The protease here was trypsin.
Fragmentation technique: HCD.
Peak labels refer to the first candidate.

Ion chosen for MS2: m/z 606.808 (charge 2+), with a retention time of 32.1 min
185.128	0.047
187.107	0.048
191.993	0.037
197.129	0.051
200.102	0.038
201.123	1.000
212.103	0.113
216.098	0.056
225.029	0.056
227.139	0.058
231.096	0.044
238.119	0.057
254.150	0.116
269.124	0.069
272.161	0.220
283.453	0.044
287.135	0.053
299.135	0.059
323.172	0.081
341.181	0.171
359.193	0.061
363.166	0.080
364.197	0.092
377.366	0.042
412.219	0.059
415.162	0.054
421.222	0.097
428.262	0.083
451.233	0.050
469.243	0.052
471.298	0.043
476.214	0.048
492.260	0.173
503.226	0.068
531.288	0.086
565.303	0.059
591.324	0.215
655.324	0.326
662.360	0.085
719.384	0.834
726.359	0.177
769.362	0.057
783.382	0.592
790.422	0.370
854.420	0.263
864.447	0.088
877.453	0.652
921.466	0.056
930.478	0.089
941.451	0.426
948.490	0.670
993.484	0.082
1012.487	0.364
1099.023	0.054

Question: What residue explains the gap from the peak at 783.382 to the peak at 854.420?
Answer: The step is 71.038; alanine (A) has residue mass 71.037 and matches it.

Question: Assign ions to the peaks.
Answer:
* 421.222 = y3
* 492.260 = y4
* 655.324 = y5
* 726.359 = y6
* 783.382 = y7
* 854.420 = y8
* 941.451 = y9
* 1012.487 = y10
* 201.123 = b2
* 272.161 = b3
* 359.193 = b4
* 428.262 = y4-64
* 591.324 = y5-64
* 662.360 = y6-64
* 719.384 = y7-64
* 790.422 = y8-64
* 877.453 = y9-64
* 948.490 = y10-64
* 254.150 = b3-18
* 341.181 = b4-18
* 412.219 = b5-18
* 469.243 = b6-18
* 185.128 = internal LA
* 200.102 = internal AGA
* 216.098 = internal SAG
* 287.135 = internal ASAG
* 363.166 = internal AGAY

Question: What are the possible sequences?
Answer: SLASAGAYAVM(+15.99)R - near certain

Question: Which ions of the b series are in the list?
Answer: b2, b3 and b4.